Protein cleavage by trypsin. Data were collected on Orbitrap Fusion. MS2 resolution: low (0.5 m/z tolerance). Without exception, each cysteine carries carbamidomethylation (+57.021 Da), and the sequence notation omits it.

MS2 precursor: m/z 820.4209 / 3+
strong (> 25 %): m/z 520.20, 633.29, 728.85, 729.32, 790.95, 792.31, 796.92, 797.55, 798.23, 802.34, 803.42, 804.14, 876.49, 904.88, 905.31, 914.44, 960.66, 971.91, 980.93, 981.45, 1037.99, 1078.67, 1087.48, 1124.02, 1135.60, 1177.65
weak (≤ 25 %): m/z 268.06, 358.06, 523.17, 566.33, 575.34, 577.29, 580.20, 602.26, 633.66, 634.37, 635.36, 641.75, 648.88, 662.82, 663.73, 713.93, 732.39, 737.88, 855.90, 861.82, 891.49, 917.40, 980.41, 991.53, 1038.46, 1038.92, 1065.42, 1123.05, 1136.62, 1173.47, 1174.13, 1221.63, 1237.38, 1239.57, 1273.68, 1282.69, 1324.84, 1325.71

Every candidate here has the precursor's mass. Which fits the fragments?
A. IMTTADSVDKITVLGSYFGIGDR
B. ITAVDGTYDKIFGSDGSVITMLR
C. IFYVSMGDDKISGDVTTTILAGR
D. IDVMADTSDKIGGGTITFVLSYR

Candidate B: ITAVDGTYDKIFGSDGSVITMLR. Count the b and y ions that match: 4 for A, 19 for B, 5 for C and 2 for D.

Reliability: secure
Annotated peaks:
y6-H2O(2+) 358.06
y4 520.20
y5 633.29
y12(2+) 641.75
b12(2+) 662.82
y6 732.39
b15(2+) 792.31
y8 876.49
b18(2+) 914.44
y18(2+) 980.93
y9 991.53
y19(2+) 1037.99
y10 or y20-H2O(2+) 1078.67
y20(2+) 1087.48
y21(2+) 1123.05
y11 1135.60
y11 isotope 1136.62
y22(2+) 1173.47
b11 1177.65
y12 1282.69
b12 1324.84
b12 isotope 1325.71